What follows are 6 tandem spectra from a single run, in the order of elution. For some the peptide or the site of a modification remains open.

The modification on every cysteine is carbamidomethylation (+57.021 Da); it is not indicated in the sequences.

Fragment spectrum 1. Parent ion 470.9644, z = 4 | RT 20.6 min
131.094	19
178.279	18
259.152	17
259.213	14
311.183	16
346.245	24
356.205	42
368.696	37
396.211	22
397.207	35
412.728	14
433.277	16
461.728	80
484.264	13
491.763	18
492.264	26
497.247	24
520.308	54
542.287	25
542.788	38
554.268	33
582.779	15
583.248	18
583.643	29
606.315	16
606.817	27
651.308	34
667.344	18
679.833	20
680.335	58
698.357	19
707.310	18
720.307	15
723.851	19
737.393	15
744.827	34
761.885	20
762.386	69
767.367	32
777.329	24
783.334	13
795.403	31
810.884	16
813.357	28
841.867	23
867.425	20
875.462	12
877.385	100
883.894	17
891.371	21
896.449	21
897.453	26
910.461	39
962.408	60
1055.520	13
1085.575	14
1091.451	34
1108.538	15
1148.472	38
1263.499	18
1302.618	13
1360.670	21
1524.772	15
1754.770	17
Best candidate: no reliable match
Precursor neutral mass: 1879.828 Da

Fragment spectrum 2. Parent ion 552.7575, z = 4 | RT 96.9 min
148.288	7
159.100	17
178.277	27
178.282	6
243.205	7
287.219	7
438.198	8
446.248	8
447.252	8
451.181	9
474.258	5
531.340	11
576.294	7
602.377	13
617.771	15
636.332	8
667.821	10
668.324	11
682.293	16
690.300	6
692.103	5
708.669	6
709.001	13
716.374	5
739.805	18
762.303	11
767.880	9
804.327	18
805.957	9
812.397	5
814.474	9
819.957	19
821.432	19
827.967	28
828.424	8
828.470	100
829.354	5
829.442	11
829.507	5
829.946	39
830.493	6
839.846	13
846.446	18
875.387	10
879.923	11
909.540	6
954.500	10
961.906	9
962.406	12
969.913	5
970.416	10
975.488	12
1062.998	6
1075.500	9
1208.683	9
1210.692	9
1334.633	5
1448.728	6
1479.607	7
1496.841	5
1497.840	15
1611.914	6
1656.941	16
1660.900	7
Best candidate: no reliable match
Precursor neutral mass: 2207.001 Da

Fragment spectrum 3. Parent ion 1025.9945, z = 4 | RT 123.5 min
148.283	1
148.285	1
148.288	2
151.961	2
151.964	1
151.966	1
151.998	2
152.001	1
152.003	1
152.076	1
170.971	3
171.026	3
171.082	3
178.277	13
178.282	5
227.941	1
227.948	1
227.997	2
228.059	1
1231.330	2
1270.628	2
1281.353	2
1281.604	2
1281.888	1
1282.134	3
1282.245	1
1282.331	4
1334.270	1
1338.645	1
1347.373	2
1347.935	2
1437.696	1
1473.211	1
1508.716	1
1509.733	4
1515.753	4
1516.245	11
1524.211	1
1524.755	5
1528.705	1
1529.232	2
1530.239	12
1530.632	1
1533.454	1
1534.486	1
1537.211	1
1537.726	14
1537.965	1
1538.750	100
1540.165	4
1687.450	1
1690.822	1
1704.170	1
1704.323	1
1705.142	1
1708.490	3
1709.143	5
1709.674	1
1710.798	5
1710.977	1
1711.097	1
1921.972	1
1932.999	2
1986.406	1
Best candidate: no confident match
Precursor neutral mass: 4099.949 Da

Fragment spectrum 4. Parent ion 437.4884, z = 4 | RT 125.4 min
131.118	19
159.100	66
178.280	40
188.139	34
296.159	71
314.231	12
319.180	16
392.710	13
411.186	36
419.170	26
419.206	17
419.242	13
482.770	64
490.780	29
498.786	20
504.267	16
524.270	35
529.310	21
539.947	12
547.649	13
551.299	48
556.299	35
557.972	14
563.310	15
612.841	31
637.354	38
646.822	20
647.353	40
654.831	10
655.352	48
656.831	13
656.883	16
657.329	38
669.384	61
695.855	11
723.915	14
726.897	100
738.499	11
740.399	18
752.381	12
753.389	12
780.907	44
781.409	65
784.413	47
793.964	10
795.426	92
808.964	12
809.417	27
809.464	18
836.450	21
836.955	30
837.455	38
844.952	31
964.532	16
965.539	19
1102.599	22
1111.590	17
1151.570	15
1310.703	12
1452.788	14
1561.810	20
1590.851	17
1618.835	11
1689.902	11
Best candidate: FAYCTPKLLLLDHR
Confidence: 80%
Could also be: -
Precursor neutral mass: 1745.924 Da
Assignments:
- z1, 159.10
- z2, 296.16
- z5++, 319.18
- z3, 411.19
- z4, 524.27
- c9++, 556.30
- c10++, 612.84
- z5, 637.35
- c11++, 669.38
- c12++, 726.90
- c13++, 795.43
- c9, 1111.59
- c12, 1452.79

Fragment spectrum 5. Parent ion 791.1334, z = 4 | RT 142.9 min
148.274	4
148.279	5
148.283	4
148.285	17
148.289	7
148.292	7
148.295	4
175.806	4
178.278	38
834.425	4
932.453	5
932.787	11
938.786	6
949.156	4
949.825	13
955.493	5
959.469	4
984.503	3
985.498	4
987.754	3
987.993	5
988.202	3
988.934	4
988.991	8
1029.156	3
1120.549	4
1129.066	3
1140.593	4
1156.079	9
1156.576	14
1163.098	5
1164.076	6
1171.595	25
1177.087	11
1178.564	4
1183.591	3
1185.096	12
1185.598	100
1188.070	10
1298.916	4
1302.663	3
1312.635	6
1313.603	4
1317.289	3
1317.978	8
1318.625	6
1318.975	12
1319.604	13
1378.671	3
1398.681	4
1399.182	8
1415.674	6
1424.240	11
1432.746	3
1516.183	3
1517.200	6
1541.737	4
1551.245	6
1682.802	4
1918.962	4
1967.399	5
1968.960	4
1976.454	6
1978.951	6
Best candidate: no confident match
Precursor neutral mass: 3160.504 Da

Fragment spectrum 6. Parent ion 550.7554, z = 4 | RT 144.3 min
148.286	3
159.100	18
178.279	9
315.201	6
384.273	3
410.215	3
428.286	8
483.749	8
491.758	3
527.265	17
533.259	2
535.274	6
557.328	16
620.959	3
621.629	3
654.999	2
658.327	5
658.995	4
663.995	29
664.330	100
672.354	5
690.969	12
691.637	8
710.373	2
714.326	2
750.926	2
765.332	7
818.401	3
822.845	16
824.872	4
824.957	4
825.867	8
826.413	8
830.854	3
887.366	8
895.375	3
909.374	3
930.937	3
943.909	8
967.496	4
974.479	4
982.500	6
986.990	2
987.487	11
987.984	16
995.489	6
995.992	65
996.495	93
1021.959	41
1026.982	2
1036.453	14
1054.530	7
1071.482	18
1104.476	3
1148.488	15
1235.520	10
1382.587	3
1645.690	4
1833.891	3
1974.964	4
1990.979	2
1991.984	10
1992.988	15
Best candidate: no confident match
Precursor neutral mass: 2198.992 Da

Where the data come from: Sample organism: Mus musculus. Conditions of this sample: material: hippocampal synaptosomes; treatment: DSSO cross-linking. Peptides were produced with trypsin as the protease. Measured on LTQ Orbitrap (ETD).